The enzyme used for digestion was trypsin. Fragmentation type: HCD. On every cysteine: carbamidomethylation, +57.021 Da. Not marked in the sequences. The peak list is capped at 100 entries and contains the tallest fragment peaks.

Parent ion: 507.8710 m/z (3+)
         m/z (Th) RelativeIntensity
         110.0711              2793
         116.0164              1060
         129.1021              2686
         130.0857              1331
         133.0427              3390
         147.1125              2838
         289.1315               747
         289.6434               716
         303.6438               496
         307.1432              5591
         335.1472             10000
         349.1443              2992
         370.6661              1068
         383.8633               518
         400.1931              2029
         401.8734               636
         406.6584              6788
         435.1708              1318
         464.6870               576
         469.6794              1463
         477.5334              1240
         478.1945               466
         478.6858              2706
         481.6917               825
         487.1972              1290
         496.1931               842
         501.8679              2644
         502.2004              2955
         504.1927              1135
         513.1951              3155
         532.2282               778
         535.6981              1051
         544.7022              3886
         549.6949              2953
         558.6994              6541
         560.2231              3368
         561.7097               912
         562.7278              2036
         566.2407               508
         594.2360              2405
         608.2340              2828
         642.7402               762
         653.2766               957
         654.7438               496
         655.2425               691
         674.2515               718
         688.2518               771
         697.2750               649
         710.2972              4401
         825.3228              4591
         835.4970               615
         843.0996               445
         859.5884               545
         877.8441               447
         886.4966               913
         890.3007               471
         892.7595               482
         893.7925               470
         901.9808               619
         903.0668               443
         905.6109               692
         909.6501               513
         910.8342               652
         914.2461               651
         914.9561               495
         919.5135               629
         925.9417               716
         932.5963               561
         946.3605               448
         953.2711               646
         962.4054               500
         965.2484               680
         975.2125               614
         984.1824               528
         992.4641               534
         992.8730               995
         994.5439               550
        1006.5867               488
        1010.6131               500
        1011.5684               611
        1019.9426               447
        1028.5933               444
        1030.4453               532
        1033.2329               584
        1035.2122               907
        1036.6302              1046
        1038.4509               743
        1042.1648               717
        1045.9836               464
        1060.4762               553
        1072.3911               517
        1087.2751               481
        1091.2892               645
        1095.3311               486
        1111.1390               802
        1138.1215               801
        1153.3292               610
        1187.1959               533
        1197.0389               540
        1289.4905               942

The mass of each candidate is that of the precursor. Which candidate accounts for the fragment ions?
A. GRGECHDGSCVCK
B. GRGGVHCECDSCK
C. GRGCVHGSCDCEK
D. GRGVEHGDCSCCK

Option A. How many b and y ions match? 19 for A, 5 for B, 3 for C and 5 for D.

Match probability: 99%
Labelled peaks: 406.6584 -> b7(2+) | 558.6994 -> b10(2+) | 307.1432 -> y2 | 825.3228 -> y7 | 710.2972 -> y6 | 133.0427 -> imm. C(cam) | 560.2231 -> b5 | 349.1443 -> b6(2+) | 502.2004 -> prec-NH3(3+) | 549.6949 -> b10-H2O(2+) | 147.1125 -> y1 | 608.2340 -> b11(2+) | 110.0711 -> imm. H | 478.6858 -> b9(2+) | 129.1021 -> y1-H2O | 501.8679 -> prec-H2O(3+) | 400.1931 -> b4 | 469.6794 -> b9-H2O(2+) | 130.0857 -> y1-NH3 | 435.1708 -> b8(2+) | 653.2766 -> y5 | 561.7097 -> y9(2+) | 481.6917 -> y8(2+) | 532.2282 -> a5 | 688.2518 -> b12(2+) | 289.1315 -> y2-H2O | 655.2425 -> y11(2+) iso1 | 697.2750 -> b6 | 566.2407 -> y4 | 654.7438 -> y11(2+)